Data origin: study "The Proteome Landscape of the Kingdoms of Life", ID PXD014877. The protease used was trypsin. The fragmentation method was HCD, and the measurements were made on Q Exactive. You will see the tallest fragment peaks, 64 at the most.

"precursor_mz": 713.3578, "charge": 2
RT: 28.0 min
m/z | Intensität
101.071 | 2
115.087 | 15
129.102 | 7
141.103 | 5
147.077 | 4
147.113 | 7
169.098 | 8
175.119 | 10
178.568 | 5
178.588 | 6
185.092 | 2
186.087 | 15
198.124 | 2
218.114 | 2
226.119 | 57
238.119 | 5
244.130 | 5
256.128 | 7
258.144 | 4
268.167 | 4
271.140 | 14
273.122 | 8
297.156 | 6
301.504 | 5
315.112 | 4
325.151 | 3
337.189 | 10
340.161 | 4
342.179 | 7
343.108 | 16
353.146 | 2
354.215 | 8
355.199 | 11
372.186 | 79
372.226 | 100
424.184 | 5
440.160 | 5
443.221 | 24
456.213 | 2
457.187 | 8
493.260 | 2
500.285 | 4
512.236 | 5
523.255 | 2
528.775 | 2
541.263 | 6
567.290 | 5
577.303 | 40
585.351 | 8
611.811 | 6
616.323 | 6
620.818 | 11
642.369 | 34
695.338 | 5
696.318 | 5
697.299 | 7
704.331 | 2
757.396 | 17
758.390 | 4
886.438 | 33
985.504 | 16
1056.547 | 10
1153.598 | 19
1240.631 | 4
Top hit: ANSPAVEDGPGAK(+57.02)R (confidence 70%)
Labelled peaks:
175.119,y(1)+
186.087,b(2)+
226.119,PGA internal
238.119,SPA-H2O internal
256.128,SPA internal
268.167,PAV internal
273.122,b(3)+
353.146,b(4)-NH3+
355.199,SPAV internal
424.184,b(5)-NH3+
493.260,y(9)++
512.236,PAVED internal
523.255,b(6)-NH3+
528.775,y(10)++
577.303,y(11)++
585.351,y(5)+
611.811,y(12)-H2O++
620.818,y(12)++
642.369,y(6)+
757.396,y(7)+
886.438,y(8)+
985.504,y(9)+
1056.547,y(10)+
1153.598,y(11)+
1240.631,y(12)+